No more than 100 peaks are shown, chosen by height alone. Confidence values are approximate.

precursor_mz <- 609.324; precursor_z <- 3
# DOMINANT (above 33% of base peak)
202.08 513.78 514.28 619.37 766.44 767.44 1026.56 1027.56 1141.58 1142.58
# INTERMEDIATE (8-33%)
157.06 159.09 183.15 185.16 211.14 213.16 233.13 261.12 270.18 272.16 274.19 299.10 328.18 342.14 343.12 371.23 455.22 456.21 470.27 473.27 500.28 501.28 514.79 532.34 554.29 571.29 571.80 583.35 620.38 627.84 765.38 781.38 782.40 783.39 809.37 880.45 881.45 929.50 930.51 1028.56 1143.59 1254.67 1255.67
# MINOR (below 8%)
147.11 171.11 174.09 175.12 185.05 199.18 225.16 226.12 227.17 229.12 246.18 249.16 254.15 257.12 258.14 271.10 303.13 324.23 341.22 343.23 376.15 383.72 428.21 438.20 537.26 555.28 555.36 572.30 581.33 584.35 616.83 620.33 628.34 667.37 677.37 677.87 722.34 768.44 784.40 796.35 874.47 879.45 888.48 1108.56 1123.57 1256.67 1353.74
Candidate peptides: {"SNTGLVIDPYFSGTKVK": "very strong"}
Molecular formula: C83H132N20O26 | Calculated mass: 1824.9622 Da | Cleavages seen: 12 of 16 | Measured neutral mass: 1824.950 Da | Stretches of unproven order: S1-N2, G4-L5, G13-K15
Fragment annotation: y1 at 147.11 | GL internal at 171.11 | a2 at 174.09 | b2-NH3 at 185.05 | LV-CO internal at 185.16 | b2 at 202.08 | LV internal at 213.16 | ID internal at 229.12 | PY-CO internal at 233.13 | y2 at 246.18 | TGL-H2O internal at 254.15 | PY internal at 261.12 | GLV internal at 270.18 | TGL internal at 272.16 | b3 at 303.13 | VID internal at 328.18 | b4-H2O at 342.14 | b4-NH3 at 343.12 | TGLV internal at 371.23 | DPY internal at 376.15 | y7²⁺ at 383.72 | b5-H2O at 455.22 | b5-NH3 at 456.21 | y9²⁺ at 513.78 | y9²⁺ 13C at 514.28 | y9²⁺ 13C2 at 514.79 | y5 at 532.34 | b6-H2O at 554.29 | b6-NH3 at 555.28 | y10²⁺ at 571.29 | y10²⁺ 13C at 571.80 | y10²⁺ 13C2 at 572.30 | y6 at 619.37 | y6 13C at 620.38 | y11²⁺ at 627.84 | y11²⁺ 13C at 628.34 | b7-H2O at 667.37 | y12²⁺ at 677.37 | y12²⁺ 13C at 677.87 | y7 at 766.44 | y7 13C at 767.44 | y7 13C2 at 768.44 | b8-H2O at 782.40 | b8-H2O 13C at 783.39 | b8-H2O 13C2 at 784.40 | b9-H2O at 879.45 | y8 at 929.50 | y8 13C at 930.51 | y9 at 1026.56 | y9 13C at 1027.56 | y9 13C2 at 1028.56 | y10-H2O at 1123.57 | y10 at 1141.58 | y10 13C at 1142.58 | y10 13C2 at 1143.59 | y11 at 1254.67 | y11 13C at 1255.67 | y11 13C2 at 1256.67 | y12 at 1353.74

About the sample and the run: Proteolysis: trypsin. Which instrument and fragmentation? Orbitrap Fusion Lumos and HCD.